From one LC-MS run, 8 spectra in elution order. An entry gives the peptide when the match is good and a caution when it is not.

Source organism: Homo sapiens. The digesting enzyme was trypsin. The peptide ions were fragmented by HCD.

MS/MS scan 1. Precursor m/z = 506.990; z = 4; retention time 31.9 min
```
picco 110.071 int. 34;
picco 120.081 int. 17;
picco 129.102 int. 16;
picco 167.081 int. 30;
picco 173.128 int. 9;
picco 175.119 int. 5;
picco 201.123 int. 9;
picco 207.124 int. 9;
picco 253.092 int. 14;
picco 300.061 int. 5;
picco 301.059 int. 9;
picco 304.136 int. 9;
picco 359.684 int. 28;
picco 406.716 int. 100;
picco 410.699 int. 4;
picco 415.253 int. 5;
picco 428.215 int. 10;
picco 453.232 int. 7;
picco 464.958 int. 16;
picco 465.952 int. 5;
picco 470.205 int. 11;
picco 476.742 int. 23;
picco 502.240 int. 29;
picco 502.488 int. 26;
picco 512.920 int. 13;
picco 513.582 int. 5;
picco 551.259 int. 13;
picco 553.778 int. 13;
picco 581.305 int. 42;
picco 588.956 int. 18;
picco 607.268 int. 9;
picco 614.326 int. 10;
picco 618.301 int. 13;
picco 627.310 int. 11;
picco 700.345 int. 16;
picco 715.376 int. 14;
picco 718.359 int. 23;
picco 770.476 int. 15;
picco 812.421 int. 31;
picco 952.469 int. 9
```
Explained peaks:
* 110.071 = imm. H
* 120.081 = imm. F
* 175.119 = y1
* 253.092 = internal-DH
* 304.136 = b5-18(2+)
* 359.684 = y6(2+)
* 428.215 = y7(2+)
* 470.205 = b4-18
* 476.742 = y8(2+)
* 502.488 = precursor-18(4+)
* 553.778 = y10-18(2+)
* 581.305 = y5
* 607.268 = b5-18
* 618.301 = y11-18(2+)
* 627.310 = y11(2+)
* 700.345 = y6-18
* 718.359 = y6
* 952.469 = y8
Putative IDs:
#1 QMLDHFQ[Deamidated]ATPHHGVYSR (prob. 0.65)
#2 Q[Deamidated]MLDHFQATPHHGVYSR (prob. 0.15)
#3 QMLDHFQATPHHGVYSR as its M+1 isotope (prob. 0.10)

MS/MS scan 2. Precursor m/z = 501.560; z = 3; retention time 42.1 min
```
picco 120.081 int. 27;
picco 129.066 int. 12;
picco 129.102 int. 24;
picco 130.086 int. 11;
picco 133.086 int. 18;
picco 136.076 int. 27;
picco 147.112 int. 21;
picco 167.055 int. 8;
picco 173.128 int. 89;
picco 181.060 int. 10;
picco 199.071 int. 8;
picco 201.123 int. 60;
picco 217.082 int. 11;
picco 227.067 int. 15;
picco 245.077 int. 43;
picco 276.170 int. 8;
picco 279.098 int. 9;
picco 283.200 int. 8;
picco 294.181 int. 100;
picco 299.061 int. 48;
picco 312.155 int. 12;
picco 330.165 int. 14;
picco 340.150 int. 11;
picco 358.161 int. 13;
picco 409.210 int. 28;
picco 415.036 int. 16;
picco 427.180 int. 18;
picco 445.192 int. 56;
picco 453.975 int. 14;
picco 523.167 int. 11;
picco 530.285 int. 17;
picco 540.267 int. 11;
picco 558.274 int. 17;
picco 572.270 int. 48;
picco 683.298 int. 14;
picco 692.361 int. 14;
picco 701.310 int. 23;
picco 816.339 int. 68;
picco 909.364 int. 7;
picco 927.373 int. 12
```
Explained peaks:
* 120.081 = imm. F
* 129.102 = y1-18
* 130.086 = y1-17
* 136.076 = imm. Y
* 147.112 = y1
* 173.128 = a2
* 201.123 = b2
* 217.082 = internal-ED-28
* 227.067 = internal-ED-18
* 245.077 = internal-ED
* 276.170 = y2-18
* 279.098 = internal-YD
* 294.181 = y2
* 312.155 = b3-18
* 330.165 = b3
* 340.150 = internal-LED-18
* 358.161 = internal-LED
* 409.210 = y3
* 427.180 = b4-18
* 445.192 = b4
* 523.167 = internal-DEYD
* 530.285 = a5
* 540.267 = b5-18
* 558.274 = b5
* 572.270 = y4
* 683.298 = y5-18
* 701.310 = y5
* 816.339 = y6
* 927.373 = y7-17
Putative IDs:
#1 SLEDLQDEYDFK as its M+1 isotope (prob. 0.90)
Formula: C66H96N14O26 | Explained intensity: 83%

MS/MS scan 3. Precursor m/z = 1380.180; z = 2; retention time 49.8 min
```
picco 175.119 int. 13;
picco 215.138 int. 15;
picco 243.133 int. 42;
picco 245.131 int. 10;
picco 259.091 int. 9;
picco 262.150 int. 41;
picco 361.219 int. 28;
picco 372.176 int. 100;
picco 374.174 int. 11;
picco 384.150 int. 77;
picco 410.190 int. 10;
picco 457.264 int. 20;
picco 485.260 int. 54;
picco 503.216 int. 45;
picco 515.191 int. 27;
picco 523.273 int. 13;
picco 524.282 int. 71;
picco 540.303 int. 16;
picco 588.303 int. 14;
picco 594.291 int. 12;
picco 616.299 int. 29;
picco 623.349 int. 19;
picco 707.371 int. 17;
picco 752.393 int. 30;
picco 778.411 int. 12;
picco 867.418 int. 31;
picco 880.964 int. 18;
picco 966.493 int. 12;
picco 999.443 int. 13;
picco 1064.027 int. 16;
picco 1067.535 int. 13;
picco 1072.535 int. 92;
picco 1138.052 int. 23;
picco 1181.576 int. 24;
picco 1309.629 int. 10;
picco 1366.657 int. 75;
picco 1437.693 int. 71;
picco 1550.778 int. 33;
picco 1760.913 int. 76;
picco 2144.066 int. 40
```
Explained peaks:
* 175.119 = y1
* 215.138 = a2
* 243.133 = b2
* 245.131 = internal-IM
* 259.091 = internal-EE
* 262.150 = y2
* 361.219 = y3
* 372.176 = b3
* 374.174 = internal-EIM
* 384.150 = internal-PNGD
* 457.264 = a4
* 485.260 = b4
* 503.216 = internal-EEIM
* 524.282 = y4
* 588.303 = a5
* 594.291 = internal-PNGDPL
* 616.299 = b5
* 623.349 = y5
* 752.393 = y6
* 867.418 = y7
* 880.964 = y16(2+)
* 966.493 = y8
* 999.443 = b9
* 1064.027 = y20-17(2+)
* 1067.535 = y9
* 1072.535 = y20(2+)
* 1138.052 = y21(2+)
* 1181.576 = y10
* 1309.629 = y11
* 1366.657 = y12
* 1437.693 = y13
* 1550.778 = y14
* 1760.913 = y16
* 2144.066 = y20
Putative IDs:
#1 IEEIMPNGDPLLAGQNTVDEVYVSR (prob. 0.99)
Formula: C119H191N31O42S | Explained intensity: 93%

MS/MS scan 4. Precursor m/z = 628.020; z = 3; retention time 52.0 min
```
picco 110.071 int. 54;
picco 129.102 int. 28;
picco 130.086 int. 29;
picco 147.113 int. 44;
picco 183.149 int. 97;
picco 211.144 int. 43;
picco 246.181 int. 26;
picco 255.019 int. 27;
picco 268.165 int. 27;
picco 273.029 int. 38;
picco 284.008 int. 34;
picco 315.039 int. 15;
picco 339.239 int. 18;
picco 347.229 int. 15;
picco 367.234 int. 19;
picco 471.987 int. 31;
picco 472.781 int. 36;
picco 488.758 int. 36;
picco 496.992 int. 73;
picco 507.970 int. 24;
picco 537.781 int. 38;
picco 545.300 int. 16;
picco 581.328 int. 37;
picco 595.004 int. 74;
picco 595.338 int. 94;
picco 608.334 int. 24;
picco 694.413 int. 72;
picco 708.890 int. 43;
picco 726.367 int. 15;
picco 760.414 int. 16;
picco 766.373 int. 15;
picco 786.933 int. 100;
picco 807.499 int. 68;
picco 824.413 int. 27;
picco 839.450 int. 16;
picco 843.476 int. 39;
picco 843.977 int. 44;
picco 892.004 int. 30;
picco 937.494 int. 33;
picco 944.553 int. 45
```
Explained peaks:
* 110.071 = imm. H
* 129.102 = y1-18
* 130.086 = y1-17
* 147.113 = y1
* 183.149 = internal-PL-28
* 211.144 = internal-PL
* 246.181 = y2
* 268.165 = internal-PLG
* 347.229 = y3
* 367.234 = internal-PLGV
* 472.781 = y8(2+)
* 581.328 = y5
* 595.004 = y16(3+)
* 595.338 = y16(3+) iso1
* 694.413 = y6
* 708.890 = y12(2+)
* 786.933 = y14(2+)
* 807.499 = y7
* 843.476 = y15(2+)
* 843.977 = y15(2+) iso1
* 892.004 = y16(2+)
* 944.553 = y8
Putative IDs:
#1 [Acetyl]-GPLGVTEELHIISFTVK (prob. 0.90)
Formula: C87H140N20O26 | Explained intensity: 68%

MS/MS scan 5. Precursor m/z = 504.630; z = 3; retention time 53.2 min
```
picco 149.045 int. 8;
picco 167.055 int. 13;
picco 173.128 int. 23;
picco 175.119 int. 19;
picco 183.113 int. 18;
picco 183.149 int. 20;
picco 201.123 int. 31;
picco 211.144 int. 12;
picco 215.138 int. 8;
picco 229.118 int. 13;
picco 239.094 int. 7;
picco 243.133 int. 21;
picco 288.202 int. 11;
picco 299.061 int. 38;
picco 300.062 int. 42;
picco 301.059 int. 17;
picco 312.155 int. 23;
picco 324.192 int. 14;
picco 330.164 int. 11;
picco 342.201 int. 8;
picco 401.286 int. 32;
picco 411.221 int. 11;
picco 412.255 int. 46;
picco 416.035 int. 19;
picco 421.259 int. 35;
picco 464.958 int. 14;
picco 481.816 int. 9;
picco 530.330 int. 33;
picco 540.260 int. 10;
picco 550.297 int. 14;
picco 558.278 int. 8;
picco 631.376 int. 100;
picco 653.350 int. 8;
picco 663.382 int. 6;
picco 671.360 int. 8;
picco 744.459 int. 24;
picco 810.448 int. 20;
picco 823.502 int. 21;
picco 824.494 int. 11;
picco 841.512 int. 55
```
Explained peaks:
* 175.119 = y1
* 183.149 = internal-LP-28
* 201.123 = a2
* 211.144 = internal-LP
* 215.138 = internal-LT
* 229.118 = b2
* 243.133 = internal-LQ[Deamidated]
* 288.202 = y2
* 312.155 = internal-LQ[Deamidated]S-18
* 324.192 = b3-18
* 330.164 = internal-LQ[Deamidated]S
* 342.201 = b3
* 401.286 = y3
* 412.255 = y7-18(2+)
* 421.259 = y7(2+)
* 530.330 = y4
* 540.260 = b5-18
* 558.278 = b5
* 631.376 = y5
* 653.350 = b6-18
* 671.360 = b6
* 744.459 = y6
* 823.502 = y7-18
* 824.494 = y7-17
* 841.512 = y7
Putative IDs:
#1 EVLQ[Deamidated]SLPLTEIIR (prob. 0.90)
Formula: C68H118N16O22 | Explained intensity: 69%

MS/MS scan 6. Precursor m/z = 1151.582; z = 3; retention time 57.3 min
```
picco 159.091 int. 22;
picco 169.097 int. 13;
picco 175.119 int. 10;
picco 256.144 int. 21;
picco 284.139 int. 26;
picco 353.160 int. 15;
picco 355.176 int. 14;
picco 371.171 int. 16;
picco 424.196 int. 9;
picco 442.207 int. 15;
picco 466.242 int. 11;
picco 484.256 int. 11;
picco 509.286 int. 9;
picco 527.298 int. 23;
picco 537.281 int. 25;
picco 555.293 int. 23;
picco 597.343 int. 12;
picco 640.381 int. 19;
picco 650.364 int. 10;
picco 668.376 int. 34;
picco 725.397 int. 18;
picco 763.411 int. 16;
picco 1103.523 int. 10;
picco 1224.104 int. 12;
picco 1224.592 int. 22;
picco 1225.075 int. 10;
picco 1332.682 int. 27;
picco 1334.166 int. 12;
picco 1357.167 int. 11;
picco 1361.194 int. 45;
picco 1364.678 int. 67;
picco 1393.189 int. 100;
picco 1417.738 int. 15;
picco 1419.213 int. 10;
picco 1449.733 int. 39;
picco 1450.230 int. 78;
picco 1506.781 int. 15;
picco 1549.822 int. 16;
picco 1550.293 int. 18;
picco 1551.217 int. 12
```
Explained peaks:
* 159.091 = imm. W
* 169.097 = b2
* 175.119 = y1
* 256.144 = internal-PW-28
* 284.139 = internal-PW
* 353.160 = internal-PWS-18
* 355.176 = b3
* 371.171 = internal-PWS
* 424.196 = b4-18
* 442.207 = b4
* 484.256 = internal-PWSL
* 527.298 = a5
* 537.281 = b5-18
* 555.293 = b5
* 640.381 = a6
* 650.364 = b6-18
* 668.376 = b6
* 725.397 = b7
* 763.411 = y6
* 1332.682 = y24-64(2+)
* 1361.194 = y25-64(2+)
* 1364.678 = y24(2+)
* 1393.189 = y25(2+)
* 1417.738 = y26-64(2+)
* 1449.733 = y26(2+)
* 1450.230 = y26(2+) iso1
Putative IDs:
#1 APWSLLGPALSWQFSSYVGRGLNSDQLSM[Oxidation]LR (prob. 0.90)
Formula: C156H238N42O45S | Explained intensity: 80%

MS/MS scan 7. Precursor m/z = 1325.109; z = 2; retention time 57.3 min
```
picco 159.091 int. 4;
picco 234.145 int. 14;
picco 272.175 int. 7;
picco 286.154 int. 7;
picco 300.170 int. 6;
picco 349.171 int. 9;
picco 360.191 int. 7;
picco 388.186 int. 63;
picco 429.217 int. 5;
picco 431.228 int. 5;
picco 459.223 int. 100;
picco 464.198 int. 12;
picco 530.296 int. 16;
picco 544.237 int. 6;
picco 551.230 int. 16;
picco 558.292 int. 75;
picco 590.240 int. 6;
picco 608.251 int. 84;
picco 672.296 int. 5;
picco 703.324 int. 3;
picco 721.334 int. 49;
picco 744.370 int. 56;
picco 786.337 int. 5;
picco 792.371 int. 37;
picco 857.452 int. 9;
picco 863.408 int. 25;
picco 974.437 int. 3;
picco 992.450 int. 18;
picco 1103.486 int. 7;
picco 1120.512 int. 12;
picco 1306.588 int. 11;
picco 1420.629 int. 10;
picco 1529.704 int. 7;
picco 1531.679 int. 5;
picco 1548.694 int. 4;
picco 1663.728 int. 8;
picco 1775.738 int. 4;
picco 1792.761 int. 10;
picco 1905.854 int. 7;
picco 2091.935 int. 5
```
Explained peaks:
* 159.091 = imm. W
* 234.145 = y2
* 272.175 = internal-WI-28
* 286.154 = internal-VW
* 300.170 = internal-WI
* 349.171 = y3
* 360.191 = a3
* 388.186 = b3
* 431.228 = a4
* 459.223 = b4
* 464.198 = y4
* 530.296 = a5
* 544.237 = internal-WIED
* 551.230 = y5
* 558.292 = b5
* 590.240 = y6-18
* 608.251 = y6
* 703.324 = y7-18
* 721.334 = y7
* 744.370 = b6
* 792.371 = y8
* 857.452 = b7
* 863.408 = y9
* 974.437 = y10-18
* 992.450 = y10
* 1103.486 = y11-17
* 1120.512 = y11
* 1306.588 = y12
* 1420.629 = y13
* 1529.704 = b12
* 1548.694 = y14
* 1663.728 = y15
* 1775.738 = y16-17
* 1792.761 = y16
* 1905.854 = y17
* 2091.935 = y18
Putative IDs:
#1 [Gln->pyro-Glu]-QYLAVWIEDQNWQEAALGSDDSK (prob. 0.99)
Formula: C118H169N29O41 | Explained intensity: 97%

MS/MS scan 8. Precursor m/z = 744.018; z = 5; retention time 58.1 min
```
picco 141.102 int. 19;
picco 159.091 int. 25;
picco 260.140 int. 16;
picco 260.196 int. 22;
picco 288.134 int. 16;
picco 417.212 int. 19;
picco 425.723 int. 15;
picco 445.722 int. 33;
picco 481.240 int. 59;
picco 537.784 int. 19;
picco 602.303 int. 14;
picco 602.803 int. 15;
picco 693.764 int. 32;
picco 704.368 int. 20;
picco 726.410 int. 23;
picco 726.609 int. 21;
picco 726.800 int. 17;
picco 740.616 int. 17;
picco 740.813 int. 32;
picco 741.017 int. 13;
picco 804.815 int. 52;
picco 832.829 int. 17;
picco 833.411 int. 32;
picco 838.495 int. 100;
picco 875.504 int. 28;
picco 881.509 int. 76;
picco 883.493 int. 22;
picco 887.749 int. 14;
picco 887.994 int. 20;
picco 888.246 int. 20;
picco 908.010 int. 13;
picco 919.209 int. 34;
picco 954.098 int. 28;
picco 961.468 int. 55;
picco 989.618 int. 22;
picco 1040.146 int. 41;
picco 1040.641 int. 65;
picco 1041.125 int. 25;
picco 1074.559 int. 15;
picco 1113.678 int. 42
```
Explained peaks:
* 141.102 = a2
* 159.091 = imm. W
* 260.140 = internal-TW-28
* 260.196 = y2
* 288.134 = internal-TW
* 417.212 = b8(2+)
* 481.240 = b9(2+)
* 537.784 = b10(2+)
* 602.303 = b11(2+)
* 602.803 = b11(2+) iso1
* 693.764 = y18(3+)
* 704.368 = b7
* 740.616 = precursor-17(5+)
* 740.813 = precursor-17(5+) iso1
* 741.017 = precursor-17(5+) iso2
* 804.815 = y20(3+)
* 833.411 = b8
* 838.495 = y21(3+)
* 881.509 = y22(3+)
* 919.209 = y23(3+)
* 954.098 = y16(2+)
* 961.468 = b9
* 989.618 = y17(2+)
* 1040.146 = y18(2+)
* 1040.641 = y18(2+) iso1
* 1074.559 = b10
* 1113.678 = y19(2+)
Putative IDs:
#1 APIDHGLEQLETWFTAGAKLLFHLRQLLKELK (prob. 0.90)
Formula: C174H275N45O45 | Explained intensity: 77%